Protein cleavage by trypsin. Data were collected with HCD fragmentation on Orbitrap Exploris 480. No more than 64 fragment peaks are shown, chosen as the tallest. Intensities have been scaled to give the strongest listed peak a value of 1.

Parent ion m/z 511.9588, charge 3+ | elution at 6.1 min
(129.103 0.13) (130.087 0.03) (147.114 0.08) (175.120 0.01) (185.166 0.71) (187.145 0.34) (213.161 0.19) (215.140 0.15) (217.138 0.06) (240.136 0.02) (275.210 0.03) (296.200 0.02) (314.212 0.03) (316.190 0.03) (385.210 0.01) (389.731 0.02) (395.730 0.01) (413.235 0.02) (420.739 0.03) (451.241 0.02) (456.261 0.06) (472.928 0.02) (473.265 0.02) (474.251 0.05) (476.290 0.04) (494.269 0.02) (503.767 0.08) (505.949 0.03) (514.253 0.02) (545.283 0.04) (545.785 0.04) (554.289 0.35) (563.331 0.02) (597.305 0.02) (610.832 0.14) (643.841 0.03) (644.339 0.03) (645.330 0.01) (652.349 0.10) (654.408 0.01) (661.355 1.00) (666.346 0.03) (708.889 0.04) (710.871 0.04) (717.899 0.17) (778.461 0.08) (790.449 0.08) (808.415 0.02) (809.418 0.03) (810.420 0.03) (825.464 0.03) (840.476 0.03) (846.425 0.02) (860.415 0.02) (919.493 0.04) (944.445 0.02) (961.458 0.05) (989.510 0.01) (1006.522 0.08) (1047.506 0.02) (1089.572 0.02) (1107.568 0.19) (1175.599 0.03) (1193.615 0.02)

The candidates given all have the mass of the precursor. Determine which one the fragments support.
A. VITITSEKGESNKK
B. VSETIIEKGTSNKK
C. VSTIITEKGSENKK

Answer: A
Matched b and y ions: 15 for A, 4 for B and 6 for C.

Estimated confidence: 99%
Peak labels:
y1-H2O 129.103
y1-NH3 130.087
y1 147.114
a2 185.166
IT-CO internal 187.145
b2 213.161
IT internal 215.140
y2 275.210
b3-H2O 296.200
b3 314.212
TIT internal 316.190
y7++ 395.730
y8-H2O++ 451.241
b9-H2O++ 456.261
y4 476.290
y9++ 503.767
parent-H2O+++ 505.949
y10-H2O++ 545.283
y10-NH3++ 545.785
y10++ 554.289
y11++ 610.832
y6-H2O 644.339
y6-NH3 645.330
y12-H2O++ 652.349
y12++ 661.355
y13-H2O++ 708.889
y13++ 717.899
y7 790.449
y8 919.493
y9-NH3 989.510
y9 1006.522
y10-H2O 1089.572
y10 1107.568